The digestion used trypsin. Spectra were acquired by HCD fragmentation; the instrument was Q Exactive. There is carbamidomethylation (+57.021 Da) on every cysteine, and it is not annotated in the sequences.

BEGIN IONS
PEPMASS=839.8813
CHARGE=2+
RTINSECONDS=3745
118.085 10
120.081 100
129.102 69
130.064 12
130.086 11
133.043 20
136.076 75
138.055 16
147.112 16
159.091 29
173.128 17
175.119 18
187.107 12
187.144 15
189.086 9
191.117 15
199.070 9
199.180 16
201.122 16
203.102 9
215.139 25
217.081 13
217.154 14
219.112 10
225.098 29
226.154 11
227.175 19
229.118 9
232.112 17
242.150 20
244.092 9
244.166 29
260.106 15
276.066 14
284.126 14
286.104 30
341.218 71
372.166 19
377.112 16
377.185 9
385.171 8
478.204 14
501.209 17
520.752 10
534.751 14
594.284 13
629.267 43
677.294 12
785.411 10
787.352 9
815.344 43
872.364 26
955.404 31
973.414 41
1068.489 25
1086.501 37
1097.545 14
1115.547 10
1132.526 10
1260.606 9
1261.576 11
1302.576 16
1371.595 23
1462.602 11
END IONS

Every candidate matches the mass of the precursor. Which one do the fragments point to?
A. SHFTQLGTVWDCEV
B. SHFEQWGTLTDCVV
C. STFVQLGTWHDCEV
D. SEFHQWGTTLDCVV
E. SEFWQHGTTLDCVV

Choice B (SHFEQWGTLTDCVV). Matched b and y fragment ions: 3 for A, 14 for B, 2 for C, 12 for D and 10 for E.

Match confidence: secure, 99%
Peak assignments: 118.09 y1, 120.08 Imm-F, 133.04 Imm-C(cam), 159.09 Imm-W, 187.14 internal TL-CO, 189.09 internal TD-CO, 199.07 internal TD-H2O, 215.14 internal TL, 217.08 internal TD, 217.15 y2, 225.10 b2, 232.11 internal CV-CO, 260.11 internal CV, 276.07 internal DC, 372.17 b3, 377.11 internal TDC, 377.19 y3, 478.20 b8-H2O 2+, 501.21 b4, 534.75 b9-H2O 2+, 594.28 b10 2+, 629.27 b5, 787.35 y13-H2O 2+, 815.34 b6, 872.36 b7, 955.40 b8-H2O, 973.41 b8, 1068.49 b9-H2O, 1086.50 b9, 1302.58 b11, 1462.60 b12